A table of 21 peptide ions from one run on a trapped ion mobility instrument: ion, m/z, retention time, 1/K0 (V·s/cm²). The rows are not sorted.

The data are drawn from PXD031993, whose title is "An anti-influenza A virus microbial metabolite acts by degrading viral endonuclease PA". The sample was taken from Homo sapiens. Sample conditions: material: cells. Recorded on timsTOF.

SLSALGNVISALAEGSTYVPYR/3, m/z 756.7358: 88.6 min, 1/K0 1.003
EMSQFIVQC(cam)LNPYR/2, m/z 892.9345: 66.9 min, 1/K0 1.133
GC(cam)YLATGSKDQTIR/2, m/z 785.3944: 16.1 min, 1/K0 1.079
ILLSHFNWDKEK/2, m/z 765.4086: 38.6 min, 1/K0 1.097
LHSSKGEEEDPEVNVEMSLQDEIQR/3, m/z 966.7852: 46.8 min, 1/K0 1.011
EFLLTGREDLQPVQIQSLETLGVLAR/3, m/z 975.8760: 83.3 min, 1/K0 1.069
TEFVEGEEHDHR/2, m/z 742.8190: 8.3 min, 1/K0 1.000
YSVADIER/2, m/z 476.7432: 27.1 min, 1/K0 0.865
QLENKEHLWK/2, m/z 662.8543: 13.2 min, 1/K0 0.980
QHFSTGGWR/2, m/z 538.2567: 15.6 min, 1/K0 0.860
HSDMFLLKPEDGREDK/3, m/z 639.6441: 27.0 min, 1/K0 0.911
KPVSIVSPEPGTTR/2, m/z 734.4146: 19.4 min, 1/K0 1.017
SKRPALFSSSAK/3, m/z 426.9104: 9.6 min, 1/K0 0.785
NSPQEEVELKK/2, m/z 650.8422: 11.8 min, 1/K0 0.949
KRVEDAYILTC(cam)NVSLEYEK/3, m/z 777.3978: 44.7 min, 1/K0 0.923
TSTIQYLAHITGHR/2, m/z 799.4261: 39.2 min, 1/K0 1.100
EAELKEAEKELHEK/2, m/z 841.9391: 16.2 min, 1/K0 1.108
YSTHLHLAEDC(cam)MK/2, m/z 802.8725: 20.9 min, 1/K0 1.057
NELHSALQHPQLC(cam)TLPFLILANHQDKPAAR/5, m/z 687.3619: 63.8 min, 1/K0 0.946
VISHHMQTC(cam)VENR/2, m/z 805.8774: 7.4 min, 1/K0 1.072
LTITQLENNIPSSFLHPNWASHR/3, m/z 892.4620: 75.6 min, 1/K0 0.997